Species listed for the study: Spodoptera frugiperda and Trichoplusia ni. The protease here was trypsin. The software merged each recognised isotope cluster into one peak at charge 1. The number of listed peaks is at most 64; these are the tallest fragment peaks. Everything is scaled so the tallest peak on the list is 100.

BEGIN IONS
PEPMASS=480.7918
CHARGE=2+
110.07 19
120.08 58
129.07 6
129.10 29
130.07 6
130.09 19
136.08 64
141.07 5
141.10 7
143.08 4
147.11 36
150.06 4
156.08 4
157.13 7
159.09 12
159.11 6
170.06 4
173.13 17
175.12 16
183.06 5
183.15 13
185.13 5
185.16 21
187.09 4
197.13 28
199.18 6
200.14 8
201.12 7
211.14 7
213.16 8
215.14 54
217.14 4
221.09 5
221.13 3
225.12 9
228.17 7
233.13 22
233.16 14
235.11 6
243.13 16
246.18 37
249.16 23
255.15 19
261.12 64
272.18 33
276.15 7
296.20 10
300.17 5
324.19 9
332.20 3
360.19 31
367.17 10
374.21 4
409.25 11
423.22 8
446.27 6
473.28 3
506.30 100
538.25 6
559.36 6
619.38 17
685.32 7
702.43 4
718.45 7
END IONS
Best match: ELVIPYVK - secure, 99%
PTMs: none | Mass error: -0.1 ppm | Bond coverage: 6 of 7 | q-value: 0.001
Annotation: 129.10 y1-H2O; 130.09 y1-NH3; 136.08 imm. Y; 147.11 y1; 215.14 a2; 225.12 b2-H2O; 228.17 y2-H2O; 243.13 b2; 246.18 y2; 324.19 b3-H2O; 360.19 internal PYV; 374.21 internal IPY; 409.25 y3; 473.28 internal VIPY; 506.30 y4; 619.38 y5; 718.45 y6